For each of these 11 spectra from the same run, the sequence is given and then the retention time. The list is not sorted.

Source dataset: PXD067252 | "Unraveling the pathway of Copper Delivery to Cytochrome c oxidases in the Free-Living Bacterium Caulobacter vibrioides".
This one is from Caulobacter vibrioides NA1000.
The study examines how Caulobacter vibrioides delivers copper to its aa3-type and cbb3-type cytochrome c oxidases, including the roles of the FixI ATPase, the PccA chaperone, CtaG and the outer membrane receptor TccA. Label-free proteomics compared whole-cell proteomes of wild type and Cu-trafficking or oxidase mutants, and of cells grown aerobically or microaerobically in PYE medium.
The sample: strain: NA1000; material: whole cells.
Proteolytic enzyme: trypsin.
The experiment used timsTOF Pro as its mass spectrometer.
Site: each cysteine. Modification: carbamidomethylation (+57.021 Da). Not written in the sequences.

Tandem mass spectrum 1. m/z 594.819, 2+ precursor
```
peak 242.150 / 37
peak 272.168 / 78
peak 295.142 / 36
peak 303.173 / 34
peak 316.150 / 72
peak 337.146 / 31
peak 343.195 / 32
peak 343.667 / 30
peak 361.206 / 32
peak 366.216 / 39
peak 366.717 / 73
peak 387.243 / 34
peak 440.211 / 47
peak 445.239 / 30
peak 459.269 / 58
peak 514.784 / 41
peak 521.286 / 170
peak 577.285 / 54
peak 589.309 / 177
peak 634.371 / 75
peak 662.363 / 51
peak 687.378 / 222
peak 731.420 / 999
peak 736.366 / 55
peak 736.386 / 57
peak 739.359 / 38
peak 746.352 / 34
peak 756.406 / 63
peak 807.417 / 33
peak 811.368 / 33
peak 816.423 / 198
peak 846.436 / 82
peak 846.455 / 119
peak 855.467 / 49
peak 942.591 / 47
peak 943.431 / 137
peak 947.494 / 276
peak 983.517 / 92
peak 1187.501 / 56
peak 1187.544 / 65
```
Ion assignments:
b3 242.150
y2 303.173
int VTD 316.150
b4 343.195
y6(2+) 366.216
b5-H2O 440.211
y9-H2O(2+) 514.784
y4 521.286
y5 634.371
y6 731.420
y7 846.455
y8 947.494
Assignment: AAVTDPLFAQR
Confidence: 0.99
Recorded at 34.6 min

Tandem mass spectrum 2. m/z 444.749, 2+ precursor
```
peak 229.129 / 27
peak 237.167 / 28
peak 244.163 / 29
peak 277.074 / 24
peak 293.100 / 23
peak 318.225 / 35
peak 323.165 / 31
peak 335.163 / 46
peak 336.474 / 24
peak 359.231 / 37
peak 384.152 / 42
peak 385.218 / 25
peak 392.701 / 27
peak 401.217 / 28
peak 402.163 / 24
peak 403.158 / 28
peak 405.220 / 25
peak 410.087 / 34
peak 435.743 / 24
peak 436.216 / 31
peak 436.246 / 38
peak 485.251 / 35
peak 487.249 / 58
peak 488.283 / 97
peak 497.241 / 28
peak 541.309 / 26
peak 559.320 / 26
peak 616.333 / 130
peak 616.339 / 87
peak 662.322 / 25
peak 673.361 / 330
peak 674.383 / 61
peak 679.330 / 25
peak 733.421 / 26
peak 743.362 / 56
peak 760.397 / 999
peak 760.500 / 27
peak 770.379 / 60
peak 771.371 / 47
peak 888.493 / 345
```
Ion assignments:
y2-NH3 229.129
b5 401.217
prec-H2O(2+) 435.743
y4 488.283
y5-H2O 541.309
y5 559.320
y6 616.339
y7 673.361
y8-NH3 743.362
y8 760.397
prec 888.493
Assignment: KSGGAELAR
Confidence: 0.99
Recorded at 11.1 min

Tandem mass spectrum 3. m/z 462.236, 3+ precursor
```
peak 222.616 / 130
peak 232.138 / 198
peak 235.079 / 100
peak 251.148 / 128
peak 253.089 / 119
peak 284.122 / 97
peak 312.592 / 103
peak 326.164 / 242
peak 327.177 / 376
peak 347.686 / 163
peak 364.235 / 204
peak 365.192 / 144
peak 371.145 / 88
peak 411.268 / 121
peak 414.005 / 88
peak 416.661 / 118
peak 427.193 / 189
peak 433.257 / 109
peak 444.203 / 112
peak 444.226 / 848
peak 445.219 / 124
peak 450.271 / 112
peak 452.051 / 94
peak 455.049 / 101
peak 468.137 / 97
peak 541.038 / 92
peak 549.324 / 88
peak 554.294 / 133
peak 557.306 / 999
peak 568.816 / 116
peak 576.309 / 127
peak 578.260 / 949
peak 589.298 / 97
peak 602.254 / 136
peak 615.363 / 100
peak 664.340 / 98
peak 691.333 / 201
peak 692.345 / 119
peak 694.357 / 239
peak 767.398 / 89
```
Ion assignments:
y4(2+) 222.616
y2 232.138
b2-H2O 235.079
b2 253.089
y6(2+) 347.686
int LHL 364.235
y4-NH3 427.193
y4 444.226
b4-H2O 445.219
y5 557.306
b5 578.260
b6 691.333
y6 694.357
Assignment: HDPIDLHLPDGR
Confidence: 0.99
Recorded at 32.4 min

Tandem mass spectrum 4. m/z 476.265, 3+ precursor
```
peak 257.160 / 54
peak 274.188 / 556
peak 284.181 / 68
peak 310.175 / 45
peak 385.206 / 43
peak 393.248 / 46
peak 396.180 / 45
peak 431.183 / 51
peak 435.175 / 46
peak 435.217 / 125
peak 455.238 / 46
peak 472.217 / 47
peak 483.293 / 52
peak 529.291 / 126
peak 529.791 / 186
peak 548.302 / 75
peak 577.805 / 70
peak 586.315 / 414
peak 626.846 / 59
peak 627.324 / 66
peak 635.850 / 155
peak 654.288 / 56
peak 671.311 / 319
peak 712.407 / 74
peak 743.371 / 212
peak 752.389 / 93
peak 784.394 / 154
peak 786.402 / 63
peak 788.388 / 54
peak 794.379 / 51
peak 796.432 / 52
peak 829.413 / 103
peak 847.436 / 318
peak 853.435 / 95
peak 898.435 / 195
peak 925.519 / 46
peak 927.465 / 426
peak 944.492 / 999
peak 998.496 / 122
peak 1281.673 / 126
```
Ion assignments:
y2-NH3 257.160
y2 274.188
b5 483.293
y10(2+) 529.291
y11-NH3(2+) 577.805
y11(2+) 586.315
b13(2+) 626.846
y12(2+) 635.850
y7-NH3 743.371
y8 847.436
y9-NH3 927.465
y9 944.492
Assignment: GVVNLPSGTGRDVR
Confidence: 0.99
Recorded at 25.9 min

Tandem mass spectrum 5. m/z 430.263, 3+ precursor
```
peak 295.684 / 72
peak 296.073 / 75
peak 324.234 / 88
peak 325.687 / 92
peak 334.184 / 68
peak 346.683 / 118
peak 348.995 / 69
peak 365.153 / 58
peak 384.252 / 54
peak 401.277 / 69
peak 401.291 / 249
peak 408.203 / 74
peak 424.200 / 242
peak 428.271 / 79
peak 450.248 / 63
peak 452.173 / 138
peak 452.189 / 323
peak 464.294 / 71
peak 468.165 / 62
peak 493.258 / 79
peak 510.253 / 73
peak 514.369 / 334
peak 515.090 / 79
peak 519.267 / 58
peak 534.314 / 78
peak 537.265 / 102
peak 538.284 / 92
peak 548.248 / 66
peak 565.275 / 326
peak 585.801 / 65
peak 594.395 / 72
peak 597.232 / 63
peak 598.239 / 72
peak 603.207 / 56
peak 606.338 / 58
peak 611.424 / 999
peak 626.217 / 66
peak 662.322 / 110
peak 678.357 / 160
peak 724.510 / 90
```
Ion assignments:
y3 401.291
int AQHL 450.248
b4 452.189
y4 514.369
b5-NH3 548.248
b5 565.275
y5-NH3 594.395
y5 611.424
b6 678.357
y6 724.510
Assignment: DAQHLIPLLLR
Confidence: 0.99
Recorded at 42.7 min

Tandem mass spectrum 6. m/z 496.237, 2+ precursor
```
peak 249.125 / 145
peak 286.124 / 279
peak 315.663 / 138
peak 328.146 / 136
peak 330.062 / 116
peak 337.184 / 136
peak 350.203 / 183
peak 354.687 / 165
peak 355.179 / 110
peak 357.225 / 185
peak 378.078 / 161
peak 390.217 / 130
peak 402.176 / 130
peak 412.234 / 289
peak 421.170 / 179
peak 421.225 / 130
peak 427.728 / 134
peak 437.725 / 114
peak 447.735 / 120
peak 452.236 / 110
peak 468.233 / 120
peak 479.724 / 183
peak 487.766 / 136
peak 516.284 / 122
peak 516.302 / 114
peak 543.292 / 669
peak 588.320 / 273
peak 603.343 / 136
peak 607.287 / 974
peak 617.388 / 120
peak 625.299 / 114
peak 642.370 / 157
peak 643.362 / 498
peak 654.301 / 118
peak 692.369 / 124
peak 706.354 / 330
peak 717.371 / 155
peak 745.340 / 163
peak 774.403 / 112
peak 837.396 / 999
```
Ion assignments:
b3 286.124
y3-CH4SO 357.225
y3 421.225
y5-CH4SO 543.292
y5 607.287
y6 706.354
y7 837.396
Assignment: GPMVGEVM(ox)R
Confidence: 0.99
Recorded at 21.2 min

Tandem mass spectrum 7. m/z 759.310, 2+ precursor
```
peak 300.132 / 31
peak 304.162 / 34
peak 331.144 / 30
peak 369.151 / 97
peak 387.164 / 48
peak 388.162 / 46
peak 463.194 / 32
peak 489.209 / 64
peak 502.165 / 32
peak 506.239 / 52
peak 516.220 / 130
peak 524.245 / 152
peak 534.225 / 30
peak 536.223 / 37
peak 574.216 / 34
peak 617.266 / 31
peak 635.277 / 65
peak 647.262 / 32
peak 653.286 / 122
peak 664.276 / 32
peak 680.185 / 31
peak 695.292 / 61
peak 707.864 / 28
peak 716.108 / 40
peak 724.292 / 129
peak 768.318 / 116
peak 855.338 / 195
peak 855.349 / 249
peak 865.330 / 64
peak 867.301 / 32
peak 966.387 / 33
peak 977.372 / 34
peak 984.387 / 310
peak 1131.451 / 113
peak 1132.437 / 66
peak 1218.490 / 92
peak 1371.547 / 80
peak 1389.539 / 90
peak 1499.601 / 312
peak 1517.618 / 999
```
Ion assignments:
b5 300.132
y2 304.162
b6-H2O 369.151
b6 387.164
y4-H2O 506.239
b7-H2O 516.220
y4 524.245
b7 534.225
y5-H2O 635.277
y5 653.286
y13(2+) 695.292
y6 768.318
y7 855.349
b10 865.330
y8-H2O 966.387
y8 984.387
y9 1131.451
y10 1218.490
y13-H2O 1371.547
y13 1389.539
prec 1517.618
Assignment: AGGGGSFESDEGYER
Confidence: 0.99
Recorded at 20.9 min

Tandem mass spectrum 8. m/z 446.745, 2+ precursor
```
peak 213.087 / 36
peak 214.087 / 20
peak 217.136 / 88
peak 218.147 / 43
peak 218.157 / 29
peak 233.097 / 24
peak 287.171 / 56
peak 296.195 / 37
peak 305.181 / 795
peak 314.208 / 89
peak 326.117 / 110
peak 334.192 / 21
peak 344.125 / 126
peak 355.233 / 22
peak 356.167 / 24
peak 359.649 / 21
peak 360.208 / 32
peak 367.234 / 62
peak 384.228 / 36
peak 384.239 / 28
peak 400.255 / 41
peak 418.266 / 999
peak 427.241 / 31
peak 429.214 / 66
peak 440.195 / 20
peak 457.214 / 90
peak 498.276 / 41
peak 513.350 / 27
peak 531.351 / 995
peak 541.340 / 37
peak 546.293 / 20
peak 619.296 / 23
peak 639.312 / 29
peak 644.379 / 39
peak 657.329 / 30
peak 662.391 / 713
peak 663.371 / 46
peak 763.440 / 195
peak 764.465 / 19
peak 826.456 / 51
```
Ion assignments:
b2-H2O 213.087
int TM 233.097
y3-H2O 287.171
int LIS-H2O 296.195
y3 305.181
int LIS 314.208
b3-H2O 344.125
y4-H2O 400.255
y4 418.266
b4-H2O 457.214
y5 531.351
y6-H2O 644.379
b6-H2O 657.329
y6 662.391
y7 763.440
Assignment: ETMLISAK
Confidence: 0.99
Recorded at 26.8 min

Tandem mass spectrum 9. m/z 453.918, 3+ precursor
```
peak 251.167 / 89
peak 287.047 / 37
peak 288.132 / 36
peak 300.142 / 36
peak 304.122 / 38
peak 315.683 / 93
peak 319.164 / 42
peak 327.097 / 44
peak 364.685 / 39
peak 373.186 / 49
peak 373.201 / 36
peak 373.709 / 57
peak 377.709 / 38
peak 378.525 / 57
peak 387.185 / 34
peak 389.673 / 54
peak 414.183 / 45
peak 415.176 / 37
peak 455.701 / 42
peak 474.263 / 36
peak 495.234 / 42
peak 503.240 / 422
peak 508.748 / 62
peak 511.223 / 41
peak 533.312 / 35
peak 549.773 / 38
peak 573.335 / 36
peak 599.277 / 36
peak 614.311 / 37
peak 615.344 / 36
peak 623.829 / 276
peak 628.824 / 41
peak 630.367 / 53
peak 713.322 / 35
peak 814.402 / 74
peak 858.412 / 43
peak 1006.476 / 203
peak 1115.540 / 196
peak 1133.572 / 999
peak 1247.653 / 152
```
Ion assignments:
y4(2+) 251.167
y5(2+) 315.683
y6-NH3(2+) 364.685
y6(2+) 373.201
y9(3+) 378.525
y8(2+) 503.240
b5 615.344
y10(2+) 623.829
y5 630.367
y9 1133.572
Assignment: LLKMEDELRGR
Confidence: 0.99
Recorded at 26.2 min

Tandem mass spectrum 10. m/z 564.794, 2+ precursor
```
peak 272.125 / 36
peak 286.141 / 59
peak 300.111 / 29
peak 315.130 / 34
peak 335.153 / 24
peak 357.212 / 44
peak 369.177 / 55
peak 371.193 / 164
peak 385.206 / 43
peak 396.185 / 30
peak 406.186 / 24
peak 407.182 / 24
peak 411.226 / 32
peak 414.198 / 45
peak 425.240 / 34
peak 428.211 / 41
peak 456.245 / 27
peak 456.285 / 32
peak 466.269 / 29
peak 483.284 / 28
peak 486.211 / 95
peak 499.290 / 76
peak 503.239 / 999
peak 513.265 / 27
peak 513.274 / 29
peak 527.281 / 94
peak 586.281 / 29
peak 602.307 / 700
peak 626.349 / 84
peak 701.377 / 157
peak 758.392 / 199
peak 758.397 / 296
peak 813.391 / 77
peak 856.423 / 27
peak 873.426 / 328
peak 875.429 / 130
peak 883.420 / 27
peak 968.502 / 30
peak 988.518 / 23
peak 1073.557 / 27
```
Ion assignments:
int DGV 272.125
int LDG 286.141
y2 335.153
b4 371.193
int LDGV 385.206
y3 406.186
b5 428.211
y4-NH3 486.211
a6 499.290
y4 503.239
b6 527.281
y5 602.307
b7 626.349
y6 701.377
y7 758.397
y8 873.426
y9-H2O 968.502
Assignment: AALDGVVPACR
Confidence: 0.99
Recorded at 29.3 min

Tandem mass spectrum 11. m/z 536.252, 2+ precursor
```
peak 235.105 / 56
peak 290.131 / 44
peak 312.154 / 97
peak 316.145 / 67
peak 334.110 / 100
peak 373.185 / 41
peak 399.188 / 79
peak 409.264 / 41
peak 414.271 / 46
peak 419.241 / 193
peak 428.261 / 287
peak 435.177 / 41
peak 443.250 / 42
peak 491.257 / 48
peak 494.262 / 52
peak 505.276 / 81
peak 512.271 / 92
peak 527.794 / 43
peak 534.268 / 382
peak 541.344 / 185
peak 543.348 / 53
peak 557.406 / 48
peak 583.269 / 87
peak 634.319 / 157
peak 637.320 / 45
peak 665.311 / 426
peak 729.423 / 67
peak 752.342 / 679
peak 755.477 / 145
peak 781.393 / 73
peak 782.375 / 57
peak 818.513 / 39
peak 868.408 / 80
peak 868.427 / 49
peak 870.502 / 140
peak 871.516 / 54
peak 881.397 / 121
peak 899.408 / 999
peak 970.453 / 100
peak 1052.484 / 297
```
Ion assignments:
int FS 235.105
y3 419.241
y4 534.268
y5 665.311
y6 752.342
y7-H2O 881.397
y7 899.408
y8 970.453
Assignment: TAFSMDLMR
Confidence: 0.99
Probably co-isolated: SIDTLIPVGR, charge 2, m/z 535.81; its peaks: y4 428.261, y5 541.344, y7 755.477, y8 870.502
Recorded at 37.6 min